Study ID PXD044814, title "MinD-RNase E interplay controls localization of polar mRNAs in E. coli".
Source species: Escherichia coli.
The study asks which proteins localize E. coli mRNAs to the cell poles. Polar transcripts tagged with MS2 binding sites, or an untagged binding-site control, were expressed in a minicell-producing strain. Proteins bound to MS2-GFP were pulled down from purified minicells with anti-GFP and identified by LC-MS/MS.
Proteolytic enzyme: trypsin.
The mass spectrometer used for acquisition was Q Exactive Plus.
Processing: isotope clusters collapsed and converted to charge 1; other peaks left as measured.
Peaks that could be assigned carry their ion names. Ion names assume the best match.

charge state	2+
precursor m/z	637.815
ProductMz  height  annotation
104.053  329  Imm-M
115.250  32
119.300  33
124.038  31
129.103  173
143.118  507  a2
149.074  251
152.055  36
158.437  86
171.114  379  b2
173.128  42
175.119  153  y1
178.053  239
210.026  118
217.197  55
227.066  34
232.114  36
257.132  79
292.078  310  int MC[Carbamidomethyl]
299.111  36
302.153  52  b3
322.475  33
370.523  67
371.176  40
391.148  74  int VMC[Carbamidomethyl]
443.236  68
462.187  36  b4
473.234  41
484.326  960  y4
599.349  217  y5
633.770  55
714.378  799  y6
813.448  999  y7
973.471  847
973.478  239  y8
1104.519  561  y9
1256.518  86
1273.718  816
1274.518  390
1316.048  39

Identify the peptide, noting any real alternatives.
AVMC[Carbamidomethyl]VDDPVIR
Conf.: 99%
Other candidates: none

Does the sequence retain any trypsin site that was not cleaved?
Count: 0.

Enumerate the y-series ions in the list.
y1, y4, y5, y6, y7, y8 and y9.

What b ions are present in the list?
b2, b3 and b4.

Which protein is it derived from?
UDP-N-acetylmuramate--L-alanine ligase (murC, P65471), residues 227 to 237.